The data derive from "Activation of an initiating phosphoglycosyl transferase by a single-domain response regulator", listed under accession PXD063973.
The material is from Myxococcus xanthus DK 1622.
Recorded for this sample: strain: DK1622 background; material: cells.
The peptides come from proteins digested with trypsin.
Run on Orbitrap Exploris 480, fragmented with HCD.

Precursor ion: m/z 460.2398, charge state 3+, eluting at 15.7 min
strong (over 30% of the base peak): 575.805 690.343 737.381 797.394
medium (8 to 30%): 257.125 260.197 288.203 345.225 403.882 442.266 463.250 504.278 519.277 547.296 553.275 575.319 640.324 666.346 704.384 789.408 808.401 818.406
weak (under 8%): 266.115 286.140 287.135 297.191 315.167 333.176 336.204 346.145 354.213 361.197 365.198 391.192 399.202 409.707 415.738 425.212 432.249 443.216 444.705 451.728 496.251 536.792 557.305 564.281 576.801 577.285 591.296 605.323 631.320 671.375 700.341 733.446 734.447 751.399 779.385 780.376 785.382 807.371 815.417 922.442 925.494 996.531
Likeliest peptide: VEGPAKPFGASYR
Confidence: very high
Could also be: none in contention
Mods: none | Chemical formula: C63H95N17O18 | Calculated mass: 1377.7041 Da | From protein: Restriction/modification enzyme (MXAN_1808, Q1DBB9) | Protein positions: 1527-1539 | Precursor neutral mass: 1377.698 Da | Order not fixed by the main ion series: S11-R13
Peak labels:
- 286.140: b3
- 297.191: internal PAK
- 354.213: internal GPAK
- 365.198: y10+++
- 399.202: y7++
- 425.212: y3
- 463.250: y8++
- 496.251: y4
- 547.296: y10++
- 553.275: y5
- 575.805: y11++
- 631.320: y12-H2O++
- 640.324: y12++
- 700.341: y6
- 779.385: y7-H2O
- 780.376: y7-NH3
- 797.394: y7
- 925.494: y8
- 996.531: y9